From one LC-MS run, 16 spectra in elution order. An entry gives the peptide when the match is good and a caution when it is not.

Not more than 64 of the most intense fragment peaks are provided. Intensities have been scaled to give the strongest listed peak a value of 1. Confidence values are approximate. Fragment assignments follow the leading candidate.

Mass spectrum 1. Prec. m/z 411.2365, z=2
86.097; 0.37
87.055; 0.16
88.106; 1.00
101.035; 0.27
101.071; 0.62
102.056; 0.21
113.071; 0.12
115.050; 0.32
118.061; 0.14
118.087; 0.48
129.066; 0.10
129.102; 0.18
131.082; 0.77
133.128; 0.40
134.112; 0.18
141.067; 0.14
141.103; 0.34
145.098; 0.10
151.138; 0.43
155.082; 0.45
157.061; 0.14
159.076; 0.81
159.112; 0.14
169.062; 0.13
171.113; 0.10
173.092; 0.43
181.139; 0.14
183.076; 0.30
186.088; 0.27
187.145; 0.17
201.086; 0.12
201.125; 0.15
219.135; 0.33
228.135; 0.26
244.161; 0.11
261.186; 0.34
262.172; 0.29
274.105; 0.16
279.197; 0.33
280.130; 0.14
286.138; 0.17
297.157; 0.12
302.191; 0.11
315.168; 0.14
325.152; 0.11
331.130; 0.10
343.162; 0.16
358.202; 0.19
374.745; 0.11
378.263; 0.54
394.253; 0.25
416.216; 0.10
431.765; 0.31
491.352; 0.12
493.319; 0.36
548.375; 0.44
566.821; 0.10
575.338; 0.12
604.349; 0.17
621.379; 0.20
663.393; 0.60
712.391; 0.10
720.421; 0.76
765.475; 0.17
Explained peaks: 151.138: y1 +K[+4.0251], 279.197: y2 +Q, 378.263: y3 +V, 491.352: y4 +I, 548.375: y5 +G, 663.393: y6 +D, 720.421: y7 +G, 159.076: b2 +TG, 274.105: b3 +D, 331.130: b4 +G, 133.128: y1-H2O, 134.112: y1-NH3, 261.186: y2-H2O, 262.172: y2-NH3, 141.067: b2-H2O, 131.082: a2, 286.138: internal DGI, 343.162: internal GDGI, 86.097: Imm-L/I, 101.071: Imm-Q
Best hit: TGDGIVQK[+4.0251] 0.99
Modifications: a SILAC label on K8
Calculated monoisotopic mass: 820.4592 Da
Share of listed intensity explained: 45%
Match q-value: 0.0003

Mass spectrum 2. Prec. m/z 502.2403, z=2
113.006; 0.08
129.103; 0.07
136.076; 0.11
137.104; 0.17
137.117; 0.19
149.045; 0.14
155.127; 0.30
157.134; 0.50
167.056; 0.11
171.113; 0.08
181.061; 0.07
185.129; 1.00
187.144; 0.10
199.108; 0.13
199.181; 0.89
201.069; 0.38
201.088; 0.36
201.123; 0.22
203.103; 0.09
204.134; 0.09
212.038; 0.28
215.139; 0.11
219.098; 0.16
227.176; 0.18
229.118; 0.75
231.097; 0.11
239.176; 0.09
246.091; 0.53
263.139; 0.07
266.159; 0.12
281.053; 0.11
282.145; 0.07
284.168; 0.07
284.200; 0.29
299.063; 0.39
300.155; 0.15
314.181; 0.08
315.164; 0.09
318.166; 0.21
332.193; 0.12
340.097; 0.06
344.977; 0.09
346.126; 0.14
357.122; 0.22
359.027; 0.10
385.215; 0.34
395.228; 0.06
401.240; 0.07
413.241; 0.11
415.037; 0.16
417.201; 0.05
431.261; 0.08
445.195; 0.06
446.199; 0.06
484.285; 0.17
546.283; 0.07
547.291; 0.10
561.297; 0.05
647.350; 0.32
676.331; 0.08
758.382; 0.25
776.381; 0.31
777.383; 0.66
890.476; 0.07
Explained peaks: 155.127: y1 +K[+8.0142], 284.168: y2 +E, 385.215: y3 +T, 484.285: y4 +V, 647.350: y5 +Y, 357.122: b2 +C[+125.0477]Q, 137.117: y1-H2O, 266.159: y2-H2O, 758.382: y6-NH3, 340.097: b2-NH3, 201.069: a1, 136.076: Imm-Y
Best hit: C[+125.0477]QYVTEK[+8.0142] 0.80

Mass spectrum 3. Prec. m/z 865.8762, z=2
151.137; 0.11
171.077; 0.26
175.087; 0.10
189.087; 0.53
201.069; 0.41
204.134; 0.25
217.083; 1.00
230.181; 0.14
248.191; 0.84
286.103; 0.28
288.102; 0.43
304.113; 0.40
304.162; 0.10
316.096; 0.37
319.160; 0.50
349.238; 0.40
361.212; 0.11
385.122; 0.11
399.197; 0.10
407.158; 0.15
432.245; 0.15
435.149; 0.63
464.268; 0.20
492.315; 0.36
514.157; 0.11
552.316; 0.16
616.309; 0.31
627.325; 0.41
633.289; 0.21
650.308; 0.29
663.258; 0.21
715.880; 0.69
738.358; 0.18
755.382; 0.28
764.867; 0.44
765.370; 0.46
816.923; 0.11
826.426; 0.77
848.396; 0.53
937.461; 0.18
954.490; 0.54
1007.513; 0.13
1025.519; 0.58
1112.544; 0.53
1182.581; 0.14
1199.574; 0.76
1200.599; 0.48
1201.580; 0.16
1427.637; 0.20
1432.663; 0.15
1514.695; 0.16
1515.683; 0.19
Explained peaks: 151.137: y1 +K[+4.0251], 248.191: y2 +P, 349.238: y3 +T, 464.268: y4 +D, 627.325: y5 +Y, 755.382: y6 +Q, 826.426: y7 +A, 954.490: y8 +Q, 1025.519: y9 +A, 1112.544: y10 +S, 1199.574: y11 +S, 1427.637: y12 +C[+125.0477], 1514.695: y13 +S, 217.083: b2 +TD, 304.113: b3 +S, 230.181: y2-H2O, 738.358: y6-NH3, 937.461: y8-NH3, 1007.513: y9-H2O, 286.103: b3-H2O, 514.157: b4-H2O, 189.087: a2, 288.102: internal SC[+125.0477]-CO, 316.096: internal SC[+125.0477], 399.197: internal AQAQ, 407.158: internal QYD
Best hit: TDSC[+125.0477]SSAQAQYDTPK[+4.0251] 0.90

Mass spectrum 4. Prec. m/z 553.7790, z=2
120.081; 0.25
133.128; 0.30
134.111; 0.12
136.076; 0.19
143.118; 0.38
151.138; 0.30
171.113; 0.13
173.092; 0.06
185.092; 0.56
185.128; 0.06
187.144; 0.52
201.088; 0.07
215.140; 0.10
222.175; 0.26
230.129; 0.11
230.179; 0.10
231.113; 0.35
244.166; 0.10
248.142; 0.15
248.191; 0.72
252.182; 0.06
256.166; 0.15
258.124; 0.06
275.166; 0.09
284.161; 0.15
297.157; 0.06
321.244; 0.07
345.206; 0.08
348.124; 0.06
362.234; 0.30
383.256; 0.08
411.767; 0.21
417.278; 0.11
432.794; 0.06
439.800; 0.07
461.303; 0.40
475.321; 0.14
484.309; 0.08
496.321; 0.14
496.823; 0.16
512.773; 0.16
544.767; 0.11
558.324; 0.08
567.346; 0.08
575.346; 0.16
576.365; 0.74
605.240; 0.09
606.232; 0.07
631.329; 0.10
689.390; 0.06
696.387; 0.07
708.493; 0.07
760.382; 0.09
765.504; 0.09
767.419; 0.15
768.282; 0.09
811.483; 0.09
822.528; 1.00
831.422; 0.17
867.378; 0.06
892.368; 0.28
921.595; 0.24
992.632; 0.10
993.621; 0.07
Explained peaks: 151.138: y1 +K[+4.0251], 222.175: y2 +A, 321.244: y3 +V, 484.309: y4 +Y, 760.382: y6 +EM[+15.9949], 831.422: y7 +A, 133.128: y1-H2O, 134.111: y1-NH3, 567.346: y5-CH4SO, 696.387: y6-CH4SO, 767.419: y7-CH4SO, 258.124: b2-H2O, 605.240: b5-H2O, 867.378: b7-H2O, 248.142: a2, 120.081: Imm-F, 136.076: Imm-Y
Best hit: QFAEM[+15.9949]YVAK[+4.0251] 0.95
Modifications: oxidation on M5 and a SILAC label on K9
Calculated monoisotopic mass: 1105.5416 Da
Share of listed intensity explained: 22%
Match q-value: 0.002

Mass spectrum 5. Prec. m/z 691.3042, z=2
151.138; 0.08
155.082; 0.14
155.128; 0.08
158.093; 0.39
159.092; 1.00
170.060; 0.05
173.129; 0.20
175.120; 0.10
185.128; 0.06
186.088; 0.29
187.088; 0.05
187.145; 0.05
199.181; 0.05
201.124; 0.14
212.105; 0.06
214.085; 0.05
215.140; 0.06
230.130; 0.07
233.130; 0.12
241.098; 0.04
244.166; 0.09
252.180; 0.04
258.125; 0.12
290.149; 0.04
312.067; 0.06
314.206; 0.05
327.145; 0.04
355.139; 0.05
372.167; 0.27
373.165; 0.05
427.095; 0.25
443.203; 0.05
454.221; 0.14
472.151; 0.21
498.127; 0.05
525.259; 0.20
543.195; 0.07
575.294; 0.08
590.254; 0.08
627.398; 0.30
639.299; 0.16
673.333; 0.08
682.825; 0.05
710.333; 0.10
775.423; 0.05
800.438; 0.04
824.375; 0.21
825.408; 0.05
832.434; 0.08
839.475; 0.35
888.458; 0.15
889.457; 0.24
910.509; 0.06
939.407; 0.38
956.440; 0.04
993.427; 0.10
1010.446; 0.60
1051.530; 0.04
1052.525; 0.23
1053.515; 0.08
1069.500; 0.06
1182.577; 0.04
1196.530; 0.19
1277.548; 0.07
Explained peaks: 155.128: y1 +K[+8.0142], 454.221: y3 +C[+125.0477]A, 525.259: y4 +A, 639.299: y5 +N, 710.333: y6 +A, 824.375: y7 +N, 939.407: y8 +D, 1010.446: y9 +A, 1196.530: y10 +W, 186.088: b2 +NA, 372.167: b3 +W, 443.203: b4 +A, 993.427: y9-NH3, 590.254: y10-NH3(2+), 355.139: b3-NH3, 158.093: a2, 230.130: internal AW-CO, 258.125: internal AW, 159.092: Imm-W
Best hit: NAWADNANAC[+125.0477]AK[+8.0142] 0.90

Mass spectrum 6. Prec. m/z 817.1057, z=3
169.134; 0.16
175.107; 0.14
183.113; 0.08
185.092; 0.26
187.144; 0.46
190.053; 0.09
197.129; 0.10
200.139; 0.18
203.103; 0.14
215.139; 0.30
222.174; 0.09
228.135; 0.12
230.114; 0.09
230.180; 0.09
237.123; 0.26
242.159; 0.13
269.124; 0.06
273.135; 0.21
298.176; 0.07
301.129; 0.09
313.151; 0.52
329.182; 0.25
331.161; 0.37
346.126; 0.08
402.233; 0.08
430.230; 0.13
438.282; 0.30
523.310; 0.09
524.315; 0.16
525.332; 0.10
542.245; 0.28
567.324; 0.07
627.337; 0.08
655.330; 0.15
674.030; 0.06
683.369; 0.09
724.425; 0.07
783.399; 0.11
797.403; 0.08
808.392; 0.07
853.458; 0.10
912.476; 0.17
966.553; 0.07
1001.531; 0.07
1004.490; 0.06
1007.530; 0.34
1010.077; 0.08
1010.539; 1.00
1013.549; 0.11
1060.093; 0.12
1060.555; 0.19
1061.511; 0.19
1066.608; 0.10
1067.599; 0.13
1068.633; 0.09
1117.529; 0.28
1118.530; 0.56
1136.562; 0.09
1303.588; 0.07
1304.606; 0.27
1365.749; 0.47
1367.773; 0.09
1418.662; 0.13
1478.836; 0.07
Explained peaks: 222.174: y2 +AK[+4.0251], 797.403: y8, 1007.530: y10 +PL, 1136.562: y11 +E, 1365.749: y13 +PK[+4.0251], 683.369: y13(2+), 1478.836: y14 +L, 912.476: y17(2+) +TED, 1010.539: y19(2+) +PV, 203.103: b2 +TT, 331.161: b3 +Q, 430.230: b4 +V, 1001.531: y19-H2O(2+), 185.092: b2-H2O, 313.151: b3-H2O, 175.107: a2, 402.233: a4, 298.176: internal PVT, 329.182: internal TQV, 346.126: internal TED, 542.245: internal PVTED, 655.330: internal PVTEDL
Best hit: TTQVPVTEDLPK[+4.0251]EPLGSTNSEAK[+4.0251] 0.90
Modifications: a SILAC label on K12 and a SILAC label on K23
Calculated monoisotopic mass: 2448.2835 Da
Share of listed intensity explained: 44%
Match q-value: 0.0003

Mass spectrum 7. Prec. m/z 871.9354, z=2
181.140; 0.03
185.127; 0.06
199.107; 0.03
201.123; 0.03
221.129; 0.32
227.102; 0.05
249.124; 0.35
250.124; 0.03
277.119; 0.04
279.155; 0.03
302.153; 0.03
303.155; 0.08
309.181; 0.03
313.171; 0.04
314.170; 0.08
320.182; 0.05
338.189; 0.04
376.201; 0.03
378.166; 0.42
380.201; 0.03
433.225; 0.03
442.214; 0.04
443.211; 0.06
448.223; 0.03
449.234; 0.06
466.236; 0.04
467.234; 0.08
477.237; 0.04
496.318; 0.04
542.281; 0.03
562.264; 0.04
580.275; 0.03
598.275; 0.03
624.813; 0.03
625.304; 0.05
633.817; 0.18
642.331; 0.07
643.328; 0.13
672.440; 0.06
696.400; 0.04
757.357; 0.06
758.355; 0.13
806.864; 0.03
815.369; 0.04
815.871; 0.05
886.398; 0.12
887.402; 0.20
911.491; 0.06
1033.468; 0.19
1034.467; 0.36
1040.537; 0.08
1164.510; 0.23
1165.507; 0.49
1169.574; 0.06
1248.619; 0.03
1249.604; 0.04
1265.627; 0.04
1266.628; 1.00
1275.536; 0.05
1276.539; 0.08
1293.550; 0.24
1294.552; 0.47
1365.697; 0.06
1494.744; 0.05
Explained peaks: 181.140: y1 +R[+6.0201], 496.318: y4 +TIT, 696.400: y6 +AE, 911.491: y8 +NT, 1040.537: y9 +E, 1169.574: y10 +E, 1266.628: y11 +P, 633.817: y11(2+), 1365.697: y12 +V, 1494.744: y13 +E, 249.124: b2 +TF, 378.166: b3 +E, 477.237: b4 +V, 1248.619: y11-H2O, 1249.604: y11-NH3, 624.813: y11-H2O(2+), 625.304: y11-NH3(2+), 221.129: a2, 199.107: internal PE-CO, 227.102: internal PE, 277.119: internal FE
Best hit: TFEVPEENTAETITR[+6.0201] 0.99
Modifications: a heavy SILAC label on R15
Calculated monoisotopic mass: 1741.8466 Da
Share of listed intensity explained: 42%
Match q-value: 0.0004

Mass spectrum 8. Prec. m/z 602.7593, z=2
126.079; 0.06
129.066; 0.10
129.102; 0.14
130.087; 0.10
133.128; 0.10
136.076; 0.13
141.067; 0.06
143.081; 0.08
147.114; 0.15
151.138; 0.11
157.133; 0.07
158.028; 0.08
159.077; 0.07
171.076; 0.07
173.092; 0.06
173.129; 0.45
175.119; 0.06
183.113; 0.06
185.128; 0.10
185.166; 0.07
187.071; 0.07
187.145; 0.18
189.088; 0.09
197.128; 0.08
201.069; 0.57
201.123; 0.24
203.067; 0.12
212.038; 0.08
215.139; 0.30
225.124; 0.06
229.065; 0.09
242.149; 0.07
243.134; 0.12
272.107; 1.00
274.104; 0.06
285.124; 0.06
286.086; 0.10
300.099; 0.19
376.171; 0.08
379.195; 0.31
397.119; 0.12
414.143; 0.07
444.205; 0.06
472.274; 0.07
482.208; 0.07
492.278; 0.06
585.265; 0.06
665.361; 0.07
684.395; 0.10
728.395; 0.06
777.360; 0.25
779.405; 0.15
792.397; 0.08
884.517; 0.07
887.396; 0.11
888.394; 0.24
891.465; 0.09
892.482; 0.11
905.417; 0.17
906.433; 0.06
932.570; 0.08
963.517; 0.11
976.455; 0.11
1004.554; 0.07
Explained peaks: 151.138: y1 +K[+4.0251], 379.195: y2 +C[+125.0477], 492.278: y3 +I, 777.360: y5 +GC[+125.0477], 905.417: y6 +Q, 976.455: y7 +A, 300.099: b2 +C[+125.0477]A, 133.128: y1-H2O, 888.394: y6-NH3, 201.069: a1, 272.107: a2, 414.143: internal QGC[+125.0477]
Best hit: C[+125.0477]AQGC[+125.0477]IC[+125.0477]K[+4.0251] 0.90

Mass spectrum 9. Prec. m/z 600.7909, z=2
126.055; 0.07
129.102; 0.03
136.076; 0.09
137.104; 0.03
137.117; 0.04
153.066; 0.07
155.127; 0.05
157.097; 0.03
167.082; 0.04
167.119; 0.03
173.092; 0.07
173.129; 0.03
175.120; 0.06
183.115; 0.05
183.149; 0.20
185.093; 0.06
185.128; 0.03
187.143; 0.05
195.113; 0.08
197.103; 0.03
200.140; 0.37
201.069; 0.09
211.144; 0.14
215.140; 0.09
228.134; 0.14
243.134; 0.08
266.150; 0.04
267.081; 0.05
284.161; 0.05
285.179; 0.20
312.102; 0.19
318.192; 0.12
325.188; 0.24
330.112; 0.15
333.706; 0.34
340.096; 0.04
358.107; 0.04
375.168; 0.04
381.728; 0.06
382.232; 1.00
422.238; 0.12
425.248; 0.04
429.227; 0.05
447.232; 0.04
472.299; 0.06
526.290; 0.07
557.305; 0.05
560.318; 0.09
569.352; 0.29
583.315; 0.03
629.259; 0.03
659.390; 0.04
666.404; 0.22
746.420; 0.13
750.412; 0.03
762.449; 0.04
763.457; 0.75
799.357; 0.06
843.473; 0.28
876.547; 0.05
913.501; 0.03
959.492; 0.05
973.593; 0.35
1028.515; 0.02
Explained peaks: 155.127: y1 +K[+8.0142], 318.192: y2 +Y, 447.232: y3 +E, 560.318: y4 +L, 659.390: y5 +V, 746.420: y6 +S, 843.473: y7 +P, 422.238: y7(2+), 358.107: b2 +EC[+125.0477], 137.117: y1-H2O, 429.227: y3-H2O, 340.096: b2-H2O, 330.112: a2, 136.076: Imm-Y
Best hit: EC[+125.0477]PSVLEYK[+8.0142] 0.90

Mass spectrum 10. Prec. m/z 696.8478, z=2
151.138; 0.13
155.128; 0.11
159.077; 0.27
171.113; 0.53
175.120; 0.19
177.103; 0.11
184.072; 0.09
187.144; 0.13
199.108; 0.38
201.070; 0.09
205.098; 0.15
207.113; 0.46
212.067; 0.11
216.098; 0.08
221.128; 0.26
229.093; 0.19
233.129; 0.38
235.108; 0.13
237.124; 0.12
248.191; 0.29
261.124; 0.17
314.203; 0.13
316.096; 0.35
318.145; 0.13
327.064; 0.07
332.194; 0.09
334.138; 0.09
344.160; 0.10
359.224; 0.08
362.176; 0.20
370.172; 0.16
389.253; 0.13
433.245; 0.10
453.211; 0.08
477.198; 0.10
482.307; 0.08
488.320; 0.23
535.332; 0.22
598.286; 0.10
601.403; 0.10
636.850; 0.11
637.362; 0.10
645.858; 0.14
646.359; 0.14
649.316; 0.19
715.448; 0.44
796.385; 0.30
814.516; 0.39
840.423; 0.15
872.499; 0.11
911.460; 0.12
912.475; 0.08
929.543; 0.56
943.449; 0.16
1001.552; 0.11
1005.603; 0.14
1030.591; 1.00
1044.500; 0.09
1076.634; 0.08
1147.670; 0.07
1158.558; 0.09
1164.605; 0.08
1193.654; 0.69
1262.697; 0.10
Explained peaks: 155.128: y1 +K[+8.0142], 482.307: y4 +DIV, 872.499: y7 +NYI, 1164.605: y9 +YE, 229.093: b2 +NN, 212.067: b2-NH3
Best hit: NNYENYIDIVK[+8.0142] 0.65 or PYNDGMNITVLR 0.10

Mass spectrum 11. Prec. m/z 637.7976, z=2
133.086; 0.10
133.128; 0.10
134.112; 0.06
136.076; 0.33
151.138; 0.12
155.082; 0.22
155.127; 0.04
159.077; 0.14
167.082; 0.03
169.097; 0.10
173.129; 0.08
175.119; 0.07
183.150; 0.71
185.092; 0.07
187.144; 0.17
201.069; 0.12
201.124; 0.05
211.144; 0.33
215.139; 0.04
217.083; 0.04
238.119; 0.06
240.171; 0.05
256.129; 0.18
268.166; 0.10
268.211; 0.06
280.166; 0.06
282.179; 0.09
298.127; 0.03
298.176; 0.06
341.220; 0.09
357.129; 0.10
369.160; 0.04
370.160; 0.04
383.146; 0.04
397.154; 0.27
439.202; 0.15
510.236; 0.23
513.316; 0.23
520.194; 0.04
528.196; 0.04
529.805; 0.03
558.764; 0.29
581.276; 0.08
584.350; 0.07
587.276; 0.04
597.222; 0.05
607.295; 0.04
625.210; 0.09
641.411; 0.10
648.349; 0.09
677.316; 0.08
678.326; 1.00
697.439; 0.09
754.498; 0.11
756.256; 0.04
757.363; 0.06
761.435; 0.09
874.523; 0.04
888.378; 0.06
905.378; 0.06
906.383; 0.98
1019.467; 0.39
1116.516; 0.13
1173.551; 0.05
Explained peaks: 151.138: y1 +K[+4.0251], 282.179: y2 +M, 510.236: y3 +C[+125.0477], 581.276: y4 +A, 678.326: y5 +P, 906.383: y6 +C[+125.0477], 1019.467: y7 +L, 1116.516: y8 +P, 558.764: y8(2+), 1173.551: y9 +G, 587.276: y9(2+), 159.077: b2 +TG, 256.129: b3 +P, 133.128: y1-H2O, 134.112: y1-NH3, 238.119: b3-H2O, 155.082: internal GP, 169.097: internal PA, 183.150: internal PL-CO, 211.144: internal PL, 268.166: internal GPL, 397.154: internal C[+125.0477]PA, 439.202: internal PLC[+125.0477], 528.196: internal PAC[+125.0477]M, 607.295: internal PLC[+125.0477]PA, 625.210: internal C[+125.0477]PAC[+125.0477]
Best hit: TGPLC[+125.0477]PAC[+125.0477]MK[+4.0251] 0.90

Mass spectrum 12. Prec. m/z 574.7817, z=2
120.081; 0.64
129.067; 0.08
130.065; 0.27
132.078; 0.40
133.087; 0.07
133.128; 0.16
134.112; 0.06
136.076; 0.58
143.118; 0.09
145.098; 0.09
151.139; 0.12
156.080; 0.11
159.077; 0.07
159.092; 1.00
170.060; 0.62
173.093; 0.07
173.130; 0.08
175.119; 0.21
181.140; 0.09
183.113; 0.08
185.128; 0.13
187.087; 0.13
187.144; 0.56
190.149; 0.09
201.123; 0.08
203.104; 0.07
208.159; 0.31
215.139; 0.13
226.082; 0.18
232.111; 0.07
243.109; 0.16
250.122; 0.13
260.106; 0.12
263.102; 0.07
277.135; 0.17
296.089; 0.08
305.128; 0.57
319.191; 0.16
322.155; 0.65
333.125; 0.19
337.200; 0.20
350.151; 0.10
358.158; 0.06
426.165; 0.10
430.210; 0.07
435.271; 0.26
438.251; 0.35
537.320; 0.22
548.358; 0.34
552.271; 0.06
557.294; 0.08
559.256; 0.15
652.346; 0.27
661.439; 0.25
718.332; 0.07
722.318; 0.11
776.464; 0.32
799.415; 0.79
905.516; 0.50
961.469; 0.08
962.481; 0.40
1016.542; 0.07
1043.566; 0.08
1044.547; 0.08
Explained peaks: 151.139: y1 +K[+4.0251], 208.159: y2 +G, 337.200: y3 +E, 438.251: y4 +T, 537.320: y5 +V, 652.346: y6 +D, 799.415: y7 +F, 962.481: y8 +Y, 350.151: b2 +WY, 133.128: y1-H2O, 134.112: y1-NH3, 190.149: y2-H2O, 319.191: y3-H2O, 322.155: a2, 173.130: internal VT-CO, 183.113: internal VT-H2O, 201.123: internal VT, 263.102: internal FD, 426.165: internal YFD, 120.081: Imm-F, 136.076: Imm-Y, 159.092: Imm-W
Best hit: WYFDVTEGK[+4.0251] 0.99
Modifications: a SILAC label on K9
Calculated monoisotopic mass: 1147.5488 Da
Share of listed intensity explained: 47%
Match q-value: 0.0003

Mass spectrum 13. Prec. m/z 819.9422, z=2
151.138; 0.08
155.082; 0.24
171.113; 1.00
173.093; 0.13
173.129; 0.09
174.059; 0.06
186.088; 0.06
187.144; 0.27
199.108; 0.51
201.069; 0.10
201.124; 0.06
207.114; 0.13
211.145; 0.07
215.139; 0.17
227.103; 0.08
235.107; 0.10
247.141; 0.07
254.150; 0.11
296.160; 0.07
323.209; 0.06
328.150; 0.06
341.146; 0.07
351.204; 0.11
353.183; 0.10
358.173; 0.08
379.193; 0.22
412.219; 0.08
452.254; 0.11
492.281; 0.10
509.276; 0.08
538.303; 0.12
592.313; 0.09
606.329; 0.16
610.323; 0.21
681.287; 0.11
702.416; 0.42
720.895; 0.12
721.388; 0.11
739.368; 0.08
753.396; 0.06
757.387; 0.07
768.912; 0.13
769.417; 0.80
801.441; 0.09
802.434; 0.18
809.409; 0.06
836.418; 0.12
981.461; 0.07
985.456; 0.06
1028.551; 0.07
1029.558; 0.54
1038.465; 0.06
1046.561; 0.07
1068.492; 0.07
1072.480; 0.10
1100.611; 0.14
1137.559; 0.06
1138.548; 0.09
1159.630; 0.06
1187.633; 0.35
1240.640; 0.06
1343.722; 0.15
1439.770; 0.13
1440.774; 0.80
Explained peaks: 151.138: y1 +K[+4.0251], 379.193: y2 +C[+125.0477], 492.281: y3 +L, 702.416: y5 +PL, 1029.558: y8 +PTE, 1100.611: y9 +A, 1187.633: y10 +S, 1343.722: y12 +GV, 1440.774: y13 +P, 720.895: y13(2+), 769.417: y14(2+) +P, 199.108: b2 +TP, 296.160: b3 +P, 353.183: b4 +G, 452.254: b5 +V, 610.323: b7 +SA, 592.313: b7-H2O, 171.113: a2, 155.082: internal PG, 211.145: internal PL, 227.103: internal EP, 254.150: internal PGV, 328.150: internal PTE, 351.204: internal PPGV, 412.219: internal PGVSA, 509.276: internal PPGVSA
Best hit: TPPGVSAPTEPLLC[+125.0477]K[+4.0251] 0.90

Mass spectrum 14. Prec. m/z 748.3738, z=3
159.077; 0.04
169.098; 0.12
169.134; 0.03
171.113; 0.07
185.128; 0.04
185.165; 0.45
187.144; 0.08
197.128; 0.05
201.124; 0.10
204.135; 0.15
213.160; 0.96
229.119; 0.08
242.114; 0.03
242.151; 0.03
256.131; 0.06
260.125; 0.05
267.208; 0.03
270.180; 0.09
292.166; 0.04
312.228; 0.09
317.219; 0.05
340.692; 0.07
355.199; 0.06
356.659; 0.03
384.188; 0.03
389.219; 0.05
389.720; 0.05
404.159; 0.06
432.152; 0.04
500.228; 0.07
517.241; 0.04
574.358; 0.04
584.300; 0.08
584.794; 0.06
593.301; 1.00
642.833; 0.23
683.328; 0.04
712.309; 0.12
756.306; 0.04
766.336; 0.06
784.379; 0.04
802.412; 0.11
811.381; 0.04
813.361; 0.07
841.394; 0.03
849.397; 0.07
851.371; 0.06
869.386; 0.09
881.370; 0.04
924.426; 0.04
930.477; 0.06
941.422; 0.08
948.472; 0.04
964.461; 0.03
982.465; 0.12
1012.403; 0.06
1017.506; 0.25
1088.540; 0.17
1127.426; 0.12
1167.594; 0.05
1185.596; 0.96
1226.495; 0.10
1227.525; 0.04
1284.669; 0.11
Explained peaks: 185.128: y1 +R[+10.0083], 500.228: y4 +GEE, 712.309: y6 +PD, 356.659: y6(2+), 813.361: y7 +T, 941.422: y8 +Q, 159.077: b2 +SA, 260.125: b3 +T, 1088.540: b11, 784.379: y14-H2O(2+), 242.114: b3-H2O, 355.199: b4-H2O, 1284.669: b13-H2O
Best hit: SATIVADLSETTIQTPDGEER[+10.0083] 0.80

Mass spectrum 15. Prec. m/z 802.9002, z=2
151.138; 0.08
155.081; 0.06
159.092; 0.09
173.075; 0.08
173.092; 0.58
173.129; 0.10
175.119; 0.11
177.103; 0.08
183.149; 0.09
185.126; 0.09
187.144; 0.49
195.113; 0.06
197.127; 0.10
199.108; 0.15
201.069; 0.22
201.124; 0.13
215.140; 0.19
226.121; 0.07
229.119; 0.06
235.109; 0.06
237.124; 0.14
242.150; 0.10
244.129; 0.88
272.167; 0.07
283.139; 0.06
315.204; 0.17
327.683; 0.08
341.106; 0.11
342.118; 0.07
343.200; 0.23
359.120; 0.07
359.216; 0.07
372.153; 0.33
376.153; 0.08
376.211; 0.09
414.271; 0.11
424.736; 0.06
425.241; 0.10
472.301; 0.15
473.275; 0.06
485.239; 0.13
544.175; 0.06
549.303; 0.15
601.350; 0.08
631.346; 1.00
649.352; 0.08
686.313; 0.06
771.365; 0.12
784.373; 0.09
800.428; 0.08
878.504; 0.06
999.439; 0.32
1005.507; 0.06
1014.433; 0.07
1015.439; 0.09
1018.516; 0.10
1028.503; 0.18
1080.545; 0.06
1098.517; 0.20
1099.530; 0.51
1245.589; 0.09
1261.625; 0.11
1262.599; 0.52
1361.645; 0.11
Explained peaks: 359.216: y3 +GFK[+8.0142], 472.301: y4 +L, 601.350: y5 +E, 800.428: y7 +AQ, 1028.503: y8 +C[+125.0477], 1099.530: y9 +A, 1262.599: y10 +Y, 1361.645: y11 +V, 173.092: b2 +TA, 244.129: b3 +A, 343.200: b4 +V, 1245.589: y10-NH3, 155.081: b2-H2O, 226.121: b3-H2O, 315.204: a4, 242.150: internal AAV
Best hit: TAAVYAC[+125.0477]AQELGFK[+8.0142] 0.90

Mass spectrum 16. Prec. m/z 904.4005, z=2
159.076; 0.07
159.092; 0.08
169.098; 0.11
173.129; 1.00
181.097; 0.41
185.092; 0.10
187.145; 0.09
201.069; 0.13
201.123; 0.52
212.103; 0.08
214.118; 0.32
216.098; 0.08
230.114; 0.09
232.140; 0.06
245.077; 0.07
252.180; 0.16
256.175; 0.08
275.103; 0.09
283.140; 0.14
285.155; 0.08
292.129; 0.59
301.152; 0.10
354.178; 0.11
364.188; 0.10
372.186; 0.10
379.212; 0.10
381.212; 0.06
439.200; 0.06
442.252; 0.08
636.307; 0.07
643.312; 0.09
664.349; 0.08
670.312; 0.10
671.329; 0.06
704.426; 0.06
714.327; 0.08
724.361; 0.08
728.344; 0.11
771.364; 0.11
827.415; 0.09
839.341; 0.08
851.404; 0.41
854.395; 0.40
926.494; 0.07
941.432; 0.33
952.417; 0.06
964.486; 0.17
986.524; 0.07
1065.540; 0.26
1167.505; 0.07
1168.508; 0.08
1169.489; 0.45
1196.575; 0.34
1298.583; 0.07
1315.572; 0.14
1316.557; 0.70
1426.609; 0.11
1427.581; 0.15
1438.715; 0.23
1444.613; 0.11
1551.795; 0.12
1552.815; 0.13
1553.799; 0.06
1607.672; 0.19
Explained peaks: 256.175: y2 +TK[+8.0142], 442.252: y3 +W, 670.312: y4 +C[+125.0477], 854.395: y6 +PS, 941.432: y7 +S, 1169.489: y8 +C[+125.0477], 1316.557: y9 +F, 1444.613: y10 +Q, 1607.672: y11 +Y, 201.123: b2 +TV, 364.188: b3 +Y, 1426.609: y10-H2O, 1427.581: y10-NH3, 173.129: a2, 185.092: internal SP, 292.129: internal YQ, 439.200: internal YQF, 159.092: Imm-W
Best hit: TVYQFC[+125.0477]SPSC[+125.0477]WTK[+8.0142] 0.90

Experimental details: Sampled organism(s): Homo sapiens. Conditions of this sample: strain: HAP1; material: cells; dose: 5 µM; time: 4 hours; extract: diGly (ubiquitin remnant) peptide enrichment. Protease: trypsin. The instrument was Q Exactive Plus, and the fragmentation method was HCD.